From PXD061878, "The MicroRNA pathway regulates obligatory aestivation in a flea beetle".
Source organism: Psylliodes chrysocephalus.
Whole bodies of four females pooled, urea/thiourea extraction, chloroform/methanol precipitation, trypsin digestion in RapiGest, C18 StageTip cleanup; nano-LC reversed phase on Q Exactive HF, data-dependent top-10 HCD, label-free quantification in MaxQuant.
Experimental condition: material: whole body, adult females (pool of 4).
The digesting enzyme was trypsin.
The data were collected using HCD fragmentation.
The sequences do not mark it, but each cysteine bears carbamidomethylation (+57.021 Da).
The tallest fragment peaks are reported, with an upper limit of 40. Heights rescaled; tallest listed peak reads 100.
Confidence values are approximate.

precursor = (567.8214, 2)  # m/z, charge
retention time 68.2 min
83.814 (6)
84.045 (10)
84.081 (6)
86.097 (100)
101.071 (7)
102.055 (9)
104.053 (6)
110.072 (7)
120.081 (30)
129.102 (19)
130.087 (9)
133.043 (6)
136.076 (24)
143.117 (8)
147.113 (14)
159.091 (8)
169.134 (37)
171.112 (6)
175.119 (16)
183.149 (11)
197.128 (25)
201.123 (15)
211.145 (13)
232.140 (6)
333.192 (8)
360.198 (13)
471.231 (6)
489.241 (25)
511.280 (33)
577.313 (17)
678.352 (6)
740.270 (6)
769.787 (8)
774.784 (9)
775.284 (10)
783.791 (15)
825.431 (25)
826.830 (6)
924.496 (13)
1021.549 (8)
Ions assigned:
147.113  y(1) +K
333.192  y(2) +W
577.313  y(4) +PF
825.431  y(6) +FT
924.496  y(7) +V
1021.549  y(8) +P
511.280  y(8)++
211.145  b(2) +IP
129.102  y(1)-H2O
130.087  y(1)-NH3
183.149  a(2)
169.134  internal PV-CO
197.128  internal PV
84.081  imm(K-NH3)
86.097  imm(L/I)
120.081  imm(F)
159.091  imm(W)
Shortlist:
1. IPVFTPFWK [0.99]
Mods: none | Chemical formula: C60H83N11O11 | Calculated mass: 1133.6274 Da | Matched intensity: 62% | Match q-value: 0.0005 | From protein: Apoptotic protease-activating factor 1 (PSYICH_LOCUS10021, A0A9P0CZT4) | Protein positions: 933-941 | Organism: Psylliodes chrysocephalus | Measured neutral mass: 1133.628 Da | Order not fixed by the main ion series: F4-T5, P6-F7